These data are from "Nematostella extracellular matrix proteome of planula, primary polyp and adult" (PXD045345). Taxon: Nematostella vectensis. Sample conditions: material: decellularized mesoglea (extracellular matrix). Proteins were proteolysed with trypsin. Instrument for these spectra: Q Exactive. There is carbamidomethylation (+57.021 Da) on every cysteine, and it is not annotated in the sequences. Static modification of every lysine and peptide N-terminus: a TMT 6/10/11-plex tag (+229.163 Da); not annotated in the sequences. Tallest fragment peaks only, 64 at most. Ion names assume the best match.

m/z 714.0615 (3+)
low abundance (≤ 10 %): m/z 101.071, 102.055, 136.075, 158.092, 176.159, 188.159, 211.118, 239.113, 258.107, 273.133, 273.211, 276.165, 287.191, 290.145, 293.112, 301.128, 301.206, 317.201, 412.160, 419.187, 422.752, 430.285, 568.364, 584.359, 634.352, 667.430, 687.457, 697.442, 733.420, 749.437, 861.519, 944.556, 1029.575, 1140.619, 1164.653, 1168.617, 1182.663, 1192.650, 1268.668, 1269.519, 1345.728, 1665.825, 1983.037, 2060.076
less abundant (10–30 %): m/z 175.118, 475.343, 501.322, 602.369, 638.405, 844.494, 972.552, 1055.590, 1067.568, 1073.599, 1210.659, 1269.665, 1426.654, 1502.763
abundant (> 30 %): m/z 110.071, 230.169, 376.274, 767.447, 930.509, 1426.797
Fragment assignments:
* 376.274 = y(1) +K
* 475.343 = y(2) +V
* 638.405 = y(3) +Y
* 767.447 = y(4) +E
* 930.509 = y(5) +Y
* 1067.568 = y(6) +H
* 1168.617 = y(7) +T
* 317.201 = b(1) +S
* 430.285 = b(2) +L
* 501.322 = b(3) +A
* 602.369 = b(4) +T
* 844.494 = b(6) +IE
* 972.552 = b(7) +Q
* 1073.599 = b(8) +T
* 1210.659 = b(9) +H
* 1502.763 = b(11) +YE
* 1665.825 = b(12) +Y
* 749.437 = y(4)-H2O
* 584.359 = b(4)-H2O
* 697.442 = b(5)-H2O
* 1055.590 = b(8)-H2O
* 1192.650 = b(9)-H2O
* 944.556 = a(7)
* 1182.663 = a(9)
* 211.118 = internal TH-CO
* 239.113 = internal TH
* 258.107 = internal EQ
* 273.133 = internal HY-CO
* 293.112 = internal YE
* 301.128 = internal HY
* 101.071 = Imm-Q
* 102.055 = Imm-E
* 110.071 = Imm-H
* 136.075 = Imm-Y
* 230.169 = intact tag
Putative peptide: SLATIEQTHYEYVK - 99%
Cleavages seen: 12 of 13
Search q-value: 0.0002
Taxon: Nematostella vectensis
Precursor neutral mass: 2139.163 Da
Order not fixed by the main ion series: I5-E6